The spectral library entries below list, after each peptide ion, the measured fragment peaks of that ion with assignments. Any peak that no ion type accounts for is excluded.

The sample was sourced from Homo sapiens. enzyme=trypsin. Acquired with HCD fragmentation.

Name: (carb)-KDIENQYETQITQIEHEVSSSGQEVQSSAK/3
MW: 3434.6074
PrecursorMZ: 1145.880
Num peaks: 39
144.113 12 a1
201.123 46 y2-NH3
270.108 54 b2-NH3
287.134 36 b2
383.191 56 b3-NH3
392.213 42 y4
400.218 46 b3
512.237 23 b4-NH3
520.270 20 y5
529.257 15 b4
626.277 18 b5-NH3
643.303 20 b5
748.392 13 y7
754.339 53 b6-NH3
780.368 12 y15²⁺
901.437 37 y17²⁺
917.404 13 b7-NH3
933.448 16 y9
965.467 16 y18²⁺
1015.982 87 y19²⁺
1020.492 39 y10
1050.493 39 y28³⁺
1072.546 14 y20²⁺
1136.552 49 y21²⁺
1139.852 14 precursor-H2O³⁺
1140.207 45 precursor-NH3³⁺
1187.095 89 y22²⁺
1194.560 58 y12
1243.095 21 b21-H2O²⁺
1243.593 37 b21-NH3²⁺
1251.602 64 y23²⁺
1293.617 23 y13
1333.150 100 y24²⁺
1388.642 23 b11-NH3
1422.676 38 y14
1445.688 18 y26-NH3²⁺
1454.193 70 y26²⁺
1510.202 24 y27-NH3²⁺
1518.712 47 y27²⁺
Chance of being right: 0.95